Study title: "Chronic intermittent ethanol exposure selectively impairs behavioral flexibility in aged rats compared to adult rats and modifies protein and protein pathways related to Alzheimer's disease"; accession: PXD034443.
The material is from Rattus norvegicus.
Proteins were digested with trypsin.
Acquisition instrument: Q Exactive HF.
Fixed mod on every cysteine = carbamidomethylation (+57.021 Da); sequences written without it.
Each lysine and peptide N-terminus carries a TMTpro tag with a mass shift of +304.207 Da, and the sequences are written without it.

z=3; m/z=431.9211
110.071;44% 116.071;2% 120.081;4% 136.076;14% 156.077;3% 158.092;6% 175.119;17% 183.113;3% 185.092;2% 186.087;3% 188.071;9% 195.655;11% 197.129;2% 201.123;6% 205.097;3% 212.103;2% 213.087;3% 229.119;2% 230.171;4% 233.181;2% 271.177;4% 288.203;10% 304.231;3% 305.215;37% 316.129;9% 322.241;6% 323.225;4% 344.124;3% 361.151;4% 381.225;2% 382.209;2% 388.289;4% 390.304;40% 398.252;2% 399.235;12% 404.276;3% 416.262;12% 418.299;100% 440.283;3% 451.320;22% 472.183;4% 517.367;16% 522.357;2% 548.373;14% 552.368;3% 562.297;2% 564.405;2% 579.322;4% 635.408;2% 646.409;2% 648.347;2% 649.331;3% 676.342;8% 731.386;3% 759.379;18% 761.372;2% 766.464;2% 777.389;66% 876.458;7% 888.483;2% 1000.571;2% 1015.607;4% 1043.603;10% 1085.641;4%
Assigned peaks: y1+ +R at 175.119; y2+ +I at 288.203; y3+ +Q at 416.262; y4+ +Y at 579.322; y5+ +S[-18.0106] at 648.347; y6+ +E at 777.389; y7+ +V at 876.458; b1+ +I at 418.299; b2+ +V at 517.367; b3+ +E at 646.409; y1-NH3+ at 158.092; y2-NH3+ at 271.177; y3-H2O+ at 398.252; y3-NH3+ at 399.235; y4-NH3+ at 562.297; y6-H2O+ at 759.379; a1+ at 390.304; int. VE-CO at 201.123; int. VE at 229.119; int. S[-18.0106]YQ at 361.151; immonium Y at 136.076; tag ion at 305.215
Plausible peptides:
1. IVES[-18.0106]YQIR [more likely than not, 75%]
2. IVE[-18.0106]SYQIR [less likely, 15%]
These differ only in where the modification sits.
Species: Rattus norvegicus
Precursor neutral mass: 1292.741 Da